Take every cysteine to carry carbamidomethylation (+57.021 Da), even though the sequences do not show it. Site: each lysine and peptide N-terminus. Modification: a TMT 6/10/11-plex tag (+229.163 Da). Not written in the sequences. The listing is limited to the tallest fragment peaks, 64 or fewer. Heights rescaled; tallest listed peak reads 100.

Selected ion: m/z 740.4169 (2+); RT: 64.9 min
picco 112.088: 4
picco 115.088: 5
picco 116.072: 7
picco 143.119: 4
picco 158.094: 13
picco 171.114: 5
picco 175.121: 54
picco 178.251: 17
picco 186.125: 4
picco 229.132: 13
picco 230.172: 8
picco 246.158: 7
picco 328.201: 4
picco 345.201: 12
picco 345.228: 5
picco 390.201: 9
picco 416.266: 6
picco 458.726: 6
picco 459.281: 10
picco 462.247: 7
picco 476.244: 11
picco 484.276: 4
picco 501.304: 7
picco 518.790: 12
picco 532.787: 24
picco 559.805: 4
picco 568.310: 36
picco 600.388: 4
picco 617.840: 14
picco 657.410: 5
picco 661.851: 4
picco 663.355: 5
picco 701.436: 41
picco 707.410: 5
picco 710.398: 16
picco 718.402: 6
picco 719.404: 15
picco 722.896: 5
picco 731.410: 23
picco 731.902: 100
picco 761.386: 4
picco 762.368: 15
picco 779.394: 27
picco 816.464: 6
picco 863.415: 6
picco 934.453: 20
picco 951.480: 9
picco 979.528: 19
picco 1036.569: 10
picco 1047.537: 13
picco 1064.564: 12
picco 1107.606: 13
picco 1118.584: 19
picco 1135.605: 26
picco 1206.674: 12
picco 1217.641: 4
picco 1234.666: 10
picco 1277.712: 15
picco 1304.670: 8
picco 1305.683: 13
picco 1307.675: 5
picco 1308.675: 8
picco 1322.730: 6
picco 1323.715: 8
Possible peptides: {"DRYDTALAVAR": "confident, 99%"}
Modified residues: only the fixed ones | Elemental formula: C61[13C]4H107N18[15N]O20 | Precursor mass error: +10.0 ppm | Matched intensity: 76% | Bond coverage: 10 of 10 | Source protein: Ig domain protein (Dhaf_4481, B8FWI4) | Residues: 138-148 | Observed mass: 1478.819 Da | Order not fixed by the main ion series: none
Assigned peaks: 731.902 -> prec-NH3^2 | 175.121 -> y1 | 701.436 -> y7 | 568.310 -> b8^2 | 779.394 -> b4 | 1135.605 -> b8 | 532.787 -> b7^2 | 731.410 -> prec-H2O^2 | 934.453 -> b6-NH3 | 979.528 -> y9 | 1118.584 -> b8-NH3 | 762.368 -> b4-NH3 | 617.840 -> b9^2 | 1107.606 -> a8 | 158.094 -> y1-NH3 | 229.132 -> y2-NH3 | 1047.537 -> b7-NH3 | 345.201 -> b1 | 1206.674 -> a9 | 1064.564 -> b7 | 476.244 -> b6^2 | 1036.569 -> a7 | 1234.666 -> b9 | 951.480 -> b6 | 230.172 -> whole tag | 246.158 -> y2 | 501.304 -> b2 | 863.415 -> b5-NH3 | 416.266 -> y4 | 816.464 -> y8 | 171.114 -> internal AV | 345.228 -> y3 | 112.088 -> imm R-NH3 | 600.388 -> y6 | 1217.641 -> b9-NH3 | 484.276 -> b2-NH3 | 143.119 -> internal AV-CO | 328.201 -> y3-NH3 | 559.805 -> y10-NH3^2 | 761.386 -> b4-H2O

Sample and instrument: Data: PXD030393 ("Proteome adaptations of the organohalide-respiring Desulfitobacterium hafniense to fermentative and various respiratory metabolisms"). Species of origin: Desulfitobacterium hafniense DCB-2. The sample: strain: DCB-2; material: cells; extract: OFF-Gel peptide fraction; fraction: 08. Digestion: trypsin. Precursors were fragmented using HCD; instrument: Orbitrap Fusion Lumos.